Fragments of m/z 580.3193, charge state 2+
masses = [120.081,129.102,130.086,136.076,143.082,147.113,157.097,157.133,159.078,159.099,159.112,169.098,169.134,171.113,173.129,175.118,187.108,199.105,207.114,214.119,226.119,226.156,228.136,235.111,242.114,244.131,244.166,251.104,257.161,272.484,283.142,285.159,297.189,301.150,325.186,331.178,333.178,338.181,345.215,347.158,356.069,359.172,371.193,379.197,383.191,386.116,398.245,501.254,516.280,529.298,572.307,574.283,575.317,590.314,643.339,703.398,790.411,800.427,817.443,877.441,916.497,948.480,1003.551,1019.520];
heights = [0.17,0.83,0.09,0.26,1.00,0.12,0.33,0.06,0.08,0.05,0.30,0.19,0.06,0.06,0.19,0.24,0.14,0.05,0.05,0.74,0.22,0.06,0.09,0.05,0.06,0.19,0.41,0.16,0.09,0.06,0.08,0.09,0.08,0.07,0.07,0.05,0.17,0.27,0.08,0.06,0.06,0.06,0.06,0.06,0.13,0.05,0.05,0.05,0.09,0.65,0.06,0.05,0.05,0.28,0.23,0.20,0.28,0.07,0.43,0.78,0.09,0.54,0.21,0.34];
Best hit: GVSVNISSATPK [almost certain]
Modifications: none
Chemical formula: C49H86N14O18
Error: -0.3 ppm
Explained intensity: 33%
Cleavages seen: 8 of 11
Neutral mass: 1158.624 Da
Order not fixed by the main ion series: G1-V2, S7-A9
What each peak is: 129.102 (a2) | 817.443 (y8) | 244.166 (y2) | 157.097 (b2) | 590.314 (y6) | 226.119 (b3-18) | 1003.551 (y10) | 703.398 (y7) | 244.131 (b3) | 147.113 (y1) | 916.497 (y9) | 130.086 (y1-17) | 345.215 (y3) | 283.142 (int SVN-18) | 325.186 (b4-18) | 301.150 (int SVN) | 800.427 (y8-17) | 347.158 (int SSAT) | 226.156 (y2-18) | 572.307 (y6-18) | 398.245 (y4-18)

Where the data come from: Digested with trypsin. Measurements were performed with Q Exactive HF as the instrument.